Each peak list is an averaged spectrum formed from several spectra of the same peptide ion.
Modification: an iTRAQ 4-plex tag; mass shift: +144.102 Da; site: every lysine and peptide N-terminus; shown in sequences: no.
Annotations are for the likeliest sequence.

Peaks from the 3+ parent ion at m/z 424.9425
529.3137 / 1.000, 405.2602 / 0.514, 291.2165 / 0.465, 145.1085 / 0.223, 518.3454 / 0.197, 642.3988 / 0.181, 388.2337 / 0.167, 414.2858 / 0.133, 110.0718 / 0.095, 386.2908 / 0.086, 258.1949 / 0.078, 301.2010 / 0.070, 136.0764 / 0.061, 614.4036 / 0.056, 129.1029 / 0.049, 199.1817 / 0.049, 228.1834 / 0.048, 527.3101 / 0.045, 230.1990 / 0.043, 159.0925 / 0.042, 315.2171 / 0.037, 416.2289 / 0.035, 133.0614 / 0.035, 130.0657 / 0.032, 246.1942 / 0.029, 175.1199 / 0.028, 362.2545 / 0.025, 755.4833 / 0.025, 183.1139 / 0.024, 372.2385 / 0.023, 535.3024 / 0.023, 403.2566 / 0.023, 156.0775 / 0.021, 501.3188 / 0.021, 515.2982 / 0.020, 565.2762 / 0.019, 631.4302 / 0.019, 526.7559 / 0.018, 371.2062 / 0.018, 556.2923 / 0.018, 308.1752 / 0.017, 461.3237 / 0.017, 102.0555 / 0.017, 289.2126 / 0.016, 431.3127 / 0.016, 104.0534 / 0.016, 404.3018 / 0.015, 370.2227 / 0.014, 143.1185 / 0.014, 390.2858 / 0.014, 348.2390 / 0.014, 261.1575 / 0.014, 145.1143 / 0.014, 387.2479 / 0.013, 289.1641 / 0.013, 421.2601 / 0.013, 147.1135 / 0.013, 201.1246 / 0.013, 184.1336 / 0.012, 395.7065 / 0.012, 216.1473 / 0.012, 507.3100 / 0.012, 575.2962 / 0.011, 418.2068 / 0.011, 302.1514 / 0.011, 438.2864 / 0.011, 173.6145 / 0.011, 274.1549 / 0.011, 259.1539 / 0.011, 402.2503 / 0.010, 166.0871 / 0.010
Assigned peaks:
145.11  whole tag
230.20  a1
258.19  b1
291.22  y1
315.22  b2
386.29  a3
387.25  y2-H2O
388.23  y2-NH3
405.26  y2
414.29  b3
501.32  y3-NH3
518.35  y3
529.31  b4
614.40  y4-NH3
631.43  y4
642.40  b5
755.48  b6
Interpretation: IGVDILINK (confidence 99%)
Molecular formula: C53[13C]6H105N13[15N]2O15
Calculated monoisotopic mass: 1271.8057 Da
Intensity explained: 72%
Cleavages seen: 8 of 8
Order not fixed by the main ion series: none

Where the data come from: Material from Plasmodium falciparum was analysed. Fragmented by HCD.